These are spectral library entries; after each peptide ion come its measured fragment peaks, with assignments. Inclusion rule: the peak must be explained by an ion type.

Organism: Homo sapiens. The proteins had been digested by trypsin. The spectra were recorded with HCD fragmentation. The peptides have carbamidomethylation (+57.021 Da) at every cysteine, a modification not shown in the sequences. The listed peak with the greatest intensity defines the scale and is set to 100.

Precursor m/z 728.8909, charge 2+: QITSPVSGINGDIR
169.134	13	internal PV-CO
175.119	7	y1
197.129	30	internal PV
214.155	63	a2
224.139	11	b2-H2O
225.123	6	b2-NH3
242.150	26	b2
284.160	8	internal SPV
288.204	100	y2
325.188	6	b3-H2O
412.219	13	b4-H2O
514.282	13	y10++
557.797	8	y11++
719.890	45	prec-H2O++
744.401	31	y7
831.433	58	y8
1027.556	97	y10
1114.592	27	y11
1215.635	72	y12
Estimated probability: 99%